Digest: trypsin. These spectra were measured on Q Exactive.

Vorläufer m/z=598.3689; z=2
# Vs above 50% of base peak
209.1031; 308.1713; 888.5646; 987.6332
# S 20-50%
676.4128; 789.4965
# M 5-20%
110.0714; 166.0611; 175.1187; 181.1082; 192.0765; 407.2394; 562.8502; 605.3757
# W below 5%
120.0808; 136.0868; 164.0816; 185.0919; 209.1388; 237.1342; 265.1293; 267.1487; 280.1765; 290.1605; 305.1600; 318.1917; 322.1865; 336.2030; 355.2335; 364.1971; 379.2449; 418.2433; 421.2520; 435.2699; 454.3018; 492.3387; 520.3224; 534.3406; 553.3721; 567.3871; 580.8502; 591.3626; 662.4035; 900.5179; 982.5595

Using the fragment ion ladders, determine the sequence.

The uncharged mass of the precursor at m/z 598.3689 (2+) is 1194.723 Da.

y series, read from the C-terminus, starting from water plus a proton (19.018):
y1 175.1187: +156.1009 = R
y2 322.1865: +147.0678 = F
y3 435.2699: +113.0834 = L/I
y4 534.3406: +99.0707 = V
y5 605.3757: +71.0351 = A
y6 676.4128: +71.0371 = A
y7 789.4965: +113.0837 = L/I
y8 888.5646: +99.0681 = V
y9 987.6332: +99.0686 = V
Subtract the last y ion from the whole peptide (MH+): 208.10 = maybe A + H; order not shown

With a proton (1.007) as the starting point, the b ladder from the N-terminus reads:
b2 209.1031: +208.0958 = maybe A + H; order not shown
b3 308.1713: +99.0682 = V
b4 407.2394: +99.0681 = V
b5 520.3224: +113.0830 = L/I
b6 591.3626: +71.0402 = A
b7 662.4035: +71.0409 = A

That gives [208.0958 Da]VVLAAVLFR; these steps do not settle the rest. Leu and Ile weigh the same, so both are written L.

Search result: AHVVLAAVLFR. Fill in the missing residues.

- AH: calculated 208.096, observed 208.0958
The peptide's calculated mass is 1194.724 Da.

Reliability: very strong
What each peak is: 110.0714 immonium H, 120.0808 immonium F, 175.1187 y1, 181.1082 a2, 209.1031 b2, 209.1388 internal HV-CO, 237.1342 internal HV, 280.1765 a3, 290.1605 b3-H2O, 305.1600 y2-NH3, 308.1713 b3, 322.1865 y2, 336.2030 internal HVV, 355.2335 internal VLAA, 379.2449 a4, 407.2394 b4, 418.2433 y3-NH3, 435.2699 y3, 520.3224 b5, 534.3406 y4, 562.8502 y10++, 591.3626 b6, 605.3757 y5, 662.4035 b7, 676.4128 y6, 789.4965 y7, 888.5646 y8, 987.6332 y9